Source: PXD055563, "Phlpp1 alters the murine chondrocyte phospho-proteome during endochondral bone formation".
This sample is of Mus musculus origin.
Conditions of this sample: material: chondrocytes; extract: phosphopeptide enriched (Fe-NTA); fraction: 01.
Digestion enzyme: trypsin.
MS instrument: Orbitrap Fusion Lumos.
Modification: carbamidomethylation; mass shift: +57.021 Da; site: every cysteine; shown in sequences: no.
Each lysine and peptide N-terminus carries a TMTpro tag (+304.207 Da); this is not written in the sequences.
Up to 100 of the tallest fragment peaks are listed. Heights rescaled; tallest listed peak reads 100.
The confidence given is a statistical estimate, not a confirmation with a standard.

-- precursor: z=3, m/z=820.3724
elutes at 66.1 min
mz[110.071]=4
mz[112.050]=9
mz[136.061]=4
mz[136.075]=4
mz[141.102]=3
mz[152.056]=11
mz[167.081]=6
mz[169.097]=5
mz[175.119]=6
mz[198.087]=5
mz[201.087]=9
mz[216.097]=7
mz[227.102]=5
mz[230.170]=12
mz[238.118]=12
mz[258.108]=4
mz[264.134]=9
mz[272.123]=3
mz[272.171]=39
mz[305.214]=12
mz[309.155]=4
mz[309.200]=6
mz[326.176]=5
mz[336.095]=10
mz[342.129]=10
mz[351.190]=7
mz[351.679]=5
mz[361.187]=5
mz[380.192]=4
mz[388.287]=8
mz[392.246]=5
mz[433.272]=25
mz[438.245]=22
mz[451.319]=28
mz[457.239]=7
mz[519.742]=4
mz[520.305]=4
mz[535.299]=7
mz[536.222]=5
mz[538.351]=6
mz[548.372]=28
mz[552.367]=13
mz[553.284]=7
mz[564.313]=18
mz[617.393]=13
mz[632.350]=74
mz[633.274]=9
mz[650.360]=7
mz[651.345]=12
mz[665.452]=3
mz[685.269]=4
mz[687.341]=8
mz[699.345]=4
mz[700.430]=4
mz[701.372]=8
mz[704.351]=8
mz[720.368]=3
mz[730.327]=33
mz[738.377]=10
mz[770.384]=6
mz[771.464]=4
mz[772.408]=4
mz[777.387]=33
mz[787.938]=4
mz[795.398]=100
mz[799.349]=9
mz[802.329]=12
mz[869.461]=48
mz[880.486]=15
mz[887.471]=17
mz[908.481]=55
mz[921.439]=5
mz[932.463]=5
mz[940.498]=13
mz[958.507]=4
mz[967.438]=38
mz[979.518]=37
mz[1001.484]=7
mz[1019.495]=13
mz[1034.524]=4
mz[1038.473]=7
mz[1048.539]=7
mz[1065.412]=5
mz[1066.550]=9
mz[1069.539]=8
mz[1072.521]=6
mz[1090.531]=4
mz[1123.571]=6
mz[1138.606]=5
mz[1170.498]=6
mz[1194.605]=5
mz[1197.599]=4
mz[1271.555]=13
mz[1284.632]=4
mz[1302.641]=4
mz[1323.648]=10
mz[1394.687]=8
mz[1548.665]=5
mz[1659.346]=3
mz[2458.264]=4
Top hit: QMSSGLASGAEAPAS[+79.9663]PPPS[+79.9663]PR
Match confidence: very strong, 99%
Calculated mass: 2458.0925 Da
Error: +1.1 ppm
Share of listed intensity explained: 58%
Organism: Mus musculus
Neutral mass: 2458.095 Da
Fragment matches: 175.119 is y1, 272.171 is y2, 536.222 is y4, 633.274 is y5, 730.327 is y6, 1065.412 is y9, 433.272 is b1, 564.313 is b2, 651.345 is b3, 738.377 is b4, 795.398 is b5, 908.481 is b6, 979.518 is b7, 1066.550 is b8, 1123.571 is b9, 1194.605 is b10, 1323.648 is b11, 1394.687 is b12, 438.245 is y4-H3PO4, 535.299 is y5-H3PO4, 632.350 is y6-H3PO4, 799.349 is y7-H3PO4, 967.438 is y9-H3PO4, 1038.473 is y10-H3PO4, 519.742 is y10-H3PO4++, 720.368 is b4-H2O, 777.387 is b5-H2O, 1048.539 is b8-H2O, 880.486 is a6, 141.102 is int AP-CO, 169.097 is int AP, 198.087 is int ASG-H2O, 201.087 is int AE, 216.097 is int ASG, 258.108 is int GAE, 272.123 is int AEA, 336.095 is int PAS[+79.9663], 305.214 is cleaved tag